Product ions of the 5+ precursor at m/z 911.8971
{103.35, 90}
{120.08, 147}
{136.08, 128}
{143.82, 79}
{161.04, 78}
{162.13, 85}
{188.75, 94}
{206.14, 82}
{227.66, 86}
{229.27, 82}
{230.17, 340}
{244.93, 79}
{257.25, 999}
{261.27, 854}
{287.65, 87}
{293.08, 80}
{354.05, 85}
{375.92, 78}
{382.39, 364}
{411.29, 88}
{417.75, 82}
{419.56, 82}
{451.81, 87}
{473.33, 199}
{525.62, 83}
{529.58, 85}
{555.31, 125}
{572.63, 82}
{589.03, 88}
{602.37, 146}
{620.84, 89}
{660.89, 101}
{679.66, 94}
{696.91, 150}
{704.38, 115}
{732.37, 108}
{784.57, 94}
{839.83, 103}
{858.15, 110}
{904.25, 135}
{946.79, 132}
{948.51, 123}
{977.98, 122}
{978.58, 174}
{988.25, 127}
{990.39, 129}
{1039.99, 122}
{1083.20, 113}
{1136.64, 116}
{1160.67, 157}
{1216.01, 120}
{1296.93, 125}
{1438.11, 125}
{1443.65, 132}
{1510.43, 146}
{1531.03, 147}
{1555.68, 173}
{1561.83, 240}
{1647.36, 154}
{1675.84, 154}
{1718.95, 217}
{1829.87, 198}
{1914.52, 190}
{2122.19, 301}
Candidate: [TMT6plex]-DK[TMT6plex]DMIVYDYFDETVSSLK[TMT6plex]PLEGDFTK[TMT6plex]EPK[TMT6plex] (about even)
Measured neutral mass: 4554.449 Da
Identified fragments:
{103.35, 90} "?"
{120.08, 147} "imm(F)"
{136.08, 128} "imm(Y)"
{143.82, 79} "?"
{161.04, 78} "?"
{162.13, 85} "?"
{188.75, 94} "?"
{206.14, 82} "?"
{227.66, 86} "?"
{229.27, 82} "?"
{230.17, 340} "whole tag"
{244.93, 79} "?"
{257.25, 999} "?"
{261.27, 854} "?"
{287.65, 87} "?"
{293.08, 80} "?"
{354.05, 85} "?"
{375.92, 78} "?"
{382.39, 364} "?"
{411.29, 88} "?"
{417.75, 82} "?"
{419.56, 82} "?"
{451.81, 87} "?"
{473.33, 199} "y2"
{525.62, 83} "?"
{529.58, 85} "?"
{555.31, 125} "?"
{572.63, 82} "?"
{589.03, 88} "?"
{602.37, 146} "y3"
{620.84, 89} "?"
{660.89, 101} "?"
{679.66, 94} "?"
{696.91, 150} "?"
{704.38, 115} "?"
{732.37, 108} "?"
{784.57, 94} "?"
{839.83, 103} "?"
{858.15, 110} "?"
{904.25, 135} "?"
{946.79, 132} "?"
{948.51, 123} "b4"
{977.98, 122} "?"
{978.58, 174} "?"
{988.25, 127} "?"
{990.39, 129} "?"
{1039.99, 122} "?"
{1083.20, 113} "?"
{1136.64, 116} "?"
{1160.67, 157} "b6"
{1216.01, 120} "?"
{1296.93, 125} "?"
{1438.11, 125} "?"
{1443.65, 132} "?"
{1510.43, 146} "?"
{1531.03, 147} "?"
{1555.68, 173} "?"
{1561.83, 240} "?"
{1647.36, 154} "?"
{1675.84, 154} "?"
{1718.95, 217} "y11"
{1829.87, 198} "?"
{1914.52, 190} "?"
{2122.19, 301} "?"

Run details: This one is from Mytilus galloprovincialis. Proteolytic enzyme: trypsin. What were the spectra measured on? LTQ Orbitrap Elite.